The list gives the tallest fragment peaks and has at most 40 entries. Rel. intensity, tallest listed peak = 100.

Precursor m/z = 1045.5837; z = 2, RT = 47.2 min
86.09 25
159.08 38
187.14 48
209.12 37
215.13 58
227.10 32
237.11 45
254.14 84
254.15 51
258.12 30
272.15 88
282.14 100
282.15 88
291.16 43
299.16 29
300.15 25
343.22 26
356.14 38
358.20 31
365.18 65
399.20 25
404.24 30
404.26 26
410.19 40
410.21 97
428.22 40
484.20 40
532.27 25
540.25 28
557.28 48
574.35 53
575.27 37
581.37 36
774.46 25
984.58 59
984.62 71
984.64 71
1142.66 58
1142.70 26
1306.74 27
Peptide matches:
1. [Carbamidomethyl]-ELQFPLYGTPLSLGLIGSK | very weak, 30%
2. E[Carbamidomethyl]LQFPLYGTPLSLGLIGSK | very weak, 5%
3. something else | moderate, 65%
The site of the modification is ambiguous.
Neutral mass: 2089.153 Da
Peak assignments for the leading candidate:
410.21 → b3-H2O
282.15 → b2-H2O
984.62 → y10
1142.66 → y12
574.35 → y6
557.28 → b4-H2O
428.22 → b3
575.27 → b4
404.26 → y4
86.09 → L/I immonium
300.15 → b2
532.27 → internal PLYGT
774.46 → y8

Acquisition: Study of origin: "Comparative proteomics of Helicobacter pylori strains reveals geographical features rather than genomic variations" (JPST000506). Sample details: organism: Helicobacter pylori. Digest: trypsin.